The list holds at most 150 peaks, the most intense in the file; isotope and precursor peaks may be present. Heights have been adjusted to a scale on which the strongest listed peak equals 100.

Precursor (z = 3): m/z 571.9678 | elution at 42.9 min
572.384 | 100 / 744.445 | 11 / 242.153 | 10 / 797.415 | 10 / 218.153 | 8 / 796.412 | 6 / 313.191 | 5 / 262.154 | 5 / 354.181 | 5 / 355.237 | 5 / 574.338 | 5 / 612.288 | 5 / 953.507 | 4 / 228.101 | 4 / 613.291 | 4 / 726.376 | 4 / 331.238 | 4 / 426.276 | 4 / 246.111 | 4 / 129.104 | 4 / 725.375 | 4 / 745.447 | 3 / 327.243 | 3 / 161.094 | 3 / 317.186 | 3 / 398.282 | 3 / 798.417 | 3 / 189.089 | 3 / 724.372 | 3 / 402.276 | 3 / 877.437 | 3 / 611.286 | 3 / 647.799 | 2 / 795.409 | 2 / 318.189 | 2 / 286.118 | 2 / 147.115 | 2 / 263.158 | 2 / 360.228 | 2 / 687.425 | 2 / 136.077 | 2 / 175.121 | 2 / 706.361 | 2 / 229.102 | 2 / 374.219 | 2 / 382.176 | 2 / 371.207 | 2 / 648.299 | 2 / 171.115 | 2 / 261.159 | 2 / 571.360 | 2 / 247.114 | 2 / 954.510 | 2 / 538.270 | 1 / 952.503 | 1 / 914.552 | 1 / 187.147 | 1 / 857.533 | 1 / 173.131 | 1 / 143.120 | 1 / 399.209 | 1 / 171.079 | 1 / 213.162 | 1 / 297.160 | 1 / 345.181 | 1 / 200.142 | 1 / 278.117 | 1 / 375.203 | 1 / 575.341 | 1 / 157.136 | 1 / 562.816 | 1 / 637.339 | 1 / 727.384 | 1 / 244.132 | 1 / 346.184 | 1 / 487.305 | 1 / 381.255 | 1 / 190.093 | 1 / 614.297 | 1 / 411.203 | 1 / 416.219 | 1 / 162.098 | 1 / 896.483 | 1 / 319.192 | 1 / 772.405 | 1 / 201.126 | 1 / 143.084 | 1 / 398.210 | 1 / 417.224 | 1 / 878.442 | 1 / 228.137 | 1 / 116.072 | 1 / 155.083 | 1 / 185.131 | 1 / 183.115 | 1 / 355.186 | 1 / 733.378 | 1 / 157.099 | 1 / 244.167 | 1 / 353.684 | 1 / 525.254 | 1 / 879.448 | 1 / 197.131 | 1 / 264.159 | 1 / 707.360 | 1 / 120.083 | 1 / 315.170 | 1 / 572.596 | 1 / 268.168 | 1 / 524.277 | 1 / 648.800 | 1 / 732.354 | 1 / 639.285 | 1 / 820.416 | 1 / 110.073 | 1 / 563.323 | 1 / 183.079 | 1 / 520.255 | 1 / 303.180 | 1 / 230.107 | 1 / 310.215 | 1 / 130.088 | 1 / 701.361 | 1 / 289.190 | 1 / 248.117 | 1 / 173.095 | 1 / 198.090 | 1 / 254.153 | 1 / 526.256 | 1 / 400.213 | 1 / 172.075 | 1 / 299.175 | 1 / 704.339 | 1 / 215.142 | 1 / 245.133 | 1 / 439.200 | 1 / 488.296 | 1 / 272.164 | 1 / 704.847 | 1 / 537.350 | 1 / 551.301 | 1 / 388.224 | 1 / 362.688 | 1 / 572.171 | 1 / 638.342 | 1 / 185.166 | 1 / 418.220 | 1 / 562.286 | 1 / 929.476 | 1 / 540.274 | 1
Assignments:
- y1 +K, 147.12
- y2 +A, 218.15
- y3 +A, 289.19
- y4 +L, 402.28
- y7 +SDE, 733.38
- y8 +S, 820.42
- y9 +G, 877.44
- b5, 538.27
- b6 +V, 637.34
- b7 +S, 724.37
- b7^2+, 362.69
- y1-H2O, 129.10
- y1-NH3, 130.09
- y2-H2O, 200.14
- y2-NH3, 201.13
- y3-NH3, 272.16
- b5-H2O, 520.26
- b7-H2O, 706.36
- b7-H2O^2+, 353.68
- Imm-H, 110.07
- b6 isotope, 638.34
- b7-H2O isotope, 707.36
- y9 isotope, 878.44
- y9 2nd isotope, 879.45
Putative IDs: {"HDLTAVSIGSSDELAAK": "90%"}
Elemental formula: C72H120N20O28; Mass error: +13.7 ppm; Share of listed intensity explained: 10%; Bond coverage: 10 of 16; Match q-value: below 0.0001; Source protein: Glycerol-3-phosphate dehydrogenase [NAD(P)+] (gpsA, A0A9Q3XUW9); Position in protein: 150-166; Taxon: Leuconostoc gasicomitatum; Precursor neutral mass: 1712.882 Da; Residues whose order the peaks leave open: H1-A5, S11-E13
Further peaks fit a co-eluting peptide: GGNGLGLSIAQR (2+, m/z 571.83): y1 175.12, b4 286.12, y2 303.18, y3 374.22, y4 487.31, y5 574.34, y6 687.43, y7 744.45, y8 857.53, y9 914.55

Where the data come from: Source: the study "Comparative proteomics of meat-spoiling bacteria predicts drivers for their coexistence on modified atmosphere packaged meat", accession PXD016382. The sample: material: bacterial cells; medium: meat simulation medium; time: exponential growth phase. Protein digestion was performed with trypsin. MS/MS on Q Exactive HF-X, fragmentation by HCD.